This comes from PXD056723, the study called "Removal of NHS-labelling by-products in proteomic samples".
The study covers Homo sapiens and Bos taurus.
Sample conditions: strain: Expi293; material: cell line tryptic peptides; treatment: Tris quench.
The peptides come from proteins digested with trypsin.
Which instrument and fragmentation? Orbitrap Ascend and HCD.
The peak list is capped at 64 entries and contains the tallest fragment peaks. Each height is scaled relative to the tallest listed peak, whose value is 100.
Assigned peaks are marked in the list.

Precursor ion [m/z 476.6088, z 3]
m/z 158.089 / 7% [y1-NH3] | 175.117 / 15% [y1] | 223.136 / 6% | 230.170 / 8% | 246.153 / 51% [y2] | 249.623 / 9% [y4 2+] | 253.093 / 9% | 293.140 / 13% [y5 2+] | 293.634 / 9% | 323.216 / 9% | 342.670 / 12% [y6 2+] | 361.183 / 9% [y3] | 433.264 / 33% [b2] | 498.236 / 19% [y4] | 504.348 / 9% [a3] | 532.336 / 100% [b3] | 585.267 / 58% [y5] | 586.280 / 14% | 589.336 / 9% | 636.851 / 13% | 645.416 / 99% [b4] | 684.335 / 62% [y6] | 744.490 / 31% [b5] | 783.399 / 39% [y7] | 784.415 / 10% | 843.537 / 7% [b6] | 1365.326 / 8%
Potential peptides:
* [+304.2071]-GAVIVVSHDAR (confidence 0.99)
Modifications: a TMTpro tag on the N-terminus | Formula: C56[13C]7H107N17[15N]2O18 | Explained intensity: 86% | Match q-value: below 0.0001 | Order not shown by the fragments: G1-A2